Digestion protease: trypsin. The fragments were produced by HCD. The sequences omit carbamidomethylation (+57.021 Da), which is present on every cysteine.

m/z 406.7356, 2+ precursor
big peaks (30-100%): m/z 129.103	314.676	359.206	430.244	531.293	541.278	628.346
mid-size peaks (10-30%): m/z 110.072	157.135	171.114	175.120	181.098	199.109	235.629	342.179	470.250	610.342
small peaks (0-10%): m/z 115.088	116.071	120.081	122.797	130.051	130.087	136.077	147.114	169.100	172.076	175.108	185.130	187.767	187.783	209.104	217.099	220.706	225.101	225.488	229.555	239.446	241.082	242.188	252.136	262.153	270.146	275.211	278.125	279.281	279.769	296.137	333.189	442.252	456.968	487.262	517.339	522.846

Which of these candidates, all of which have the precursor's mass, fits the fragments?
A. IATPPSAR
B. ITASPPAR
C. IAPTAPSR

IAPTAPSR, choice C. Matched b and y ion counts: 6 for A, 1 for B and 8 for C.

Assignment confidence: 99%
Annotation:
m/z 175.120: y1
m/z 262.153: y2
m/z 359.206: y3
m/z 430.244: y4
m/z 531.293: y5
m/z 628.346: y6
m/z 314.676: y6++
m/z 185.130: b2
m/z 342.179: y3-NH3
m/z 157.135: a2
m/z 169.100: int. AP
m/z 171.114: int. PT-CO
m/z 181.098: int. PT-H2O
m/z 199.109: int. PT
m/z 252.136: int. APT-H2O
m/z 270.146: int. APT